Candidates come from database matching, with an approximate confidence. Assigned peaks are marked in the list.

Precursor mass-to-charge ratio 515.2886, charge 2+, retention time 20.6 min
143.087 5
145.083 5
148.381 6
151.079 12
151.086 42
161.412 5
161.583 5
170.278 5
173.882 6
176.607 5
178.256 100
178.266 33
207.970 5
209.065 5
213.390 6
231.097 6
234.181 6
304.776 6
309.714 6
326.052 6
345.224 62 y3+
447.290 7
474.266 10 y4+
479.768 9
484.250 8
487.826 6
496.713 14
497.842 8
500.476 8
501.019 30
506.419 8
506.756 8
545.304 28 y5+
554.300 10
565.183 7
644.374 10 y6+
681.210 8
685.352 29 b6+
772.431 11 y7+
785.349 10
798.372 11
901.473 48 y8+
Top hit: KEQVAEVRA
Match probability: 0.99
Modified residues: none | Elemental formula: C43H76N14O15 | Matched intensity: 32% | Bonds covered: 6 of 8 | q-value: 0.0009 | Species: Homo sapiens

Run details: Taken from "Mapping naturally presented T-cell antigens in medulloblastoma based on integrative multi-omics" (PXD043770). The sample material stems from Homo sapiens. Recorded for this sample: material: brain tumor tissue; clinical group: medulloblastoma; extract: HLA class I immunoprecipitation (W6/32). The analysis was done without digesting the sample with a protease. Measured on Orbitrap Fusion Lumos (CID).